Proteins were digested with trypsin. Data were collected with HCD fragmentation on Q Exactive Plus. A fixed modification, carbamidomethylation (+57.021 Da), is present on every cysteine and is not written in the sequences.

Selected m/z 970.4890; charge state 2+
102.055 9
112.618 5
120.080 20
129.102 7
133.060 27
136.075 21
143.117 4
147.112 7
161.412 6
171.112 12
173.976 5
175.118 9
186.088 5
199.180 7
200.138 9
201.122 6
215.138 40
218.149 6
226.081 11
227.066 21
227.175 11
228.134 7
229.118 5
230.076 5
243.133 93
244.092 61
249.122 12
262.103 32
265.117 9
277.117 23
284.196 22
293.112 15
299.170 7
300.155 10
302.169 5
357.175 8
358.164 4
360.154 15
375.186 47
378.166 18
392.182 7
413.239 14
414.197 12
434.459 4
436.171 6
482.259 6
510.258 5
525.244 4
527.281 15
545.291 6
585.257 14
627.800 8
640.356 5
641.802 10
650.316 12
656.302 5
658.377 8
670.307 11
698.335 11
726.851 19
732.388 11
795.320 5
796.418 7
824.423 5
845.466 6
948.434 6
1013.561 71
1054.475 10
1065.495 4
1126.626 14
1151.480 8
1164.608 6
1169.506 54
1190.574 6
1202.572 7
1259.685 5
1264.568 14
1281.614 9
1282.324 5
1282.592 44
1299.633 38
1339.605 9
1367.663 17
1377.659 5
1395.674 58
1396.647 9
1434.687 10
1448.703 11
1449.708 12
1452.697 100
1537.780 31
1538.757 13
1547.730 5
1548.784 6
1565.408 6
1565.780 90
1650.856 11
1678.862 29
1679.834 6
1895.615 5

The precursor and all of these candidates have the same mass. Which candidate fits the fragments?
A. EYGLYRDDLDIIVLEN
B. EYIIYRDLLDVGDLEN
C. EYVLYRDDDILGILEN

Answer: C
Tally of matched b and y ions: 7 for A, 7 for B and 20 for C.

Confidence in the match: very strong
Peak identities: y1 at 133.06, y2 at 262.10, y3 at 375.19, y5 at 545.29, y6 at 658.38, y13 at 1548.78, b2 at 293.11, b3 at 392.18, b6 at 824.42, b8 at 1054.48, b9 at 1169.51, b9++ at 585.26, b10 at 1282.59, b10++ at 641.80, b11 at 1395.67, b11++ at 698.34, b12 at 1452.70, b12++ at 726.85, b13 at 1565.78, b14 at 1678.86, y2-H2O at 244.09, y3-H2O at 357.18, y3-NH3 at 358.16, y5-H2O at 527.28, b5-H2O at 650.32, b11-H2O at 1377.66, b12-H2O at 1434.69, a1 at 102.06, a2 at 265.12, a13 at 1537.78, int LG-CO at 143.12, int LG at 171.11, int IL-CO at 199.18, int DI-CO at 201.12, int LE-CO at 215.14, int IL at 227.18, int DI at 229.12, int LE at 243.13, int ILG at 284.20, int GILE at 413.24, Y immonium at 136.08